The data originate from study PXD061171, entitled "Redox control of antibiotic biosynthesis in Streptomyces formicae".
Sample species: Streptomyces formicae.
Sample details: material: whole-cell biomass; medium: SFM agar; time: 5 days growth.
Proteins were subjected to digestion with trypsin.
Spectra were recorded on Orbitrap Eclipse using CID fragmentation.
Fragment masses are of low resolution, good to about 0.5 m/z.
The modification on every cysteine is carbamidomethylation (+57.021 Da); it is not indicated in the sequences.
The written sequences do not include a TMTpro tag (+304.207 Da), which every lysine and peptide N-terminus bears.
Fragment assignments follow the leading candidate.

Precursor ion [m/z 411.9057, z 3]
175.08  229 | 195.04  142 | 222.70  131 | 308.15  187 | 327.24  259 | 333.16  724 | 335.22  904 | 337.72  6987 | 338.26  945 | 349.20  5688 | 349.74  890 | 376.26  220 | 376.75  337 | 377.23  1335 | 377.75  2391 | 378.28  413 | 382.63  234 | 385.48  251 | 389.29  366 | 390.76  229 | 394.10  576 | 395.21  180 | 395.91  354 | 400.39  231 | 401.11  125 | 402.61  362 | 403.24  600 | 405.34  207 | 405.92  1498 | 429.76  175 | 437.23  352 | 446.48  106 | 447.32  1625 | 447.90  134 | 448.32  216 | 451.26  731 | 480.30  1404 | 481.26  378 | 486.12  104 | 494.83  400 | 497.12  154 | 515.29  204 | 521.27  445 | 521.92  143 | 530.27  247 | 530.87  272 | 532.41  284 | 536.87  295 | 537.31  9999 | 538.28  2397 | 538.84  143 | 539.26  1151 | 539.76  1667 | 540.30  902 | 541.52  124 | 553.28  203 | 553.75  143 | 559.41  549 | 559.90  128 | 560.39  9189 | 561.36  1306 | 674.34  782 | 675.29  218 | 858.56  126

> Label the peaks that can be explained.
537.31 [y5] | 560.39 [b3] | 337.72 [y6(2+)] | 349.20 [b4(2+)] | 538.28 [y5 iso1] | 377.75 [b5(2+)] | 447.32 [b2] | 405.92 [parent-H2O(3+)] | 480.30 [y4] | 561.36 [b3 iso1] | 674.34 [y6] | 451.26 [b6(2+)] | 333.16 [y3] | 494.83 [b7(2+)] | 481.26 [y4 iso1] | 532.41 [a3] | 530.27 [b8(2+)] | 175.08 [y1] | 376.26 [b1] | 675.29 [y6 iso1]

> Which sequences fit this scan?
AALHGFSAR
Estimated confidence: 0.99
Other possibilities: none found

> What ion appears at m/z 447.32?
The peak at m/z 447.32 comes from b2, that is, the first 2 residues (AA), charge 1+.

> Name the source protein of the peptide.
Alkaline serine exoprotease A (KY5_0516c, A0A291Q224), residues 92 to 100.

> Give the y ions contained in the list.
y1, y3, y4, y5 and y6.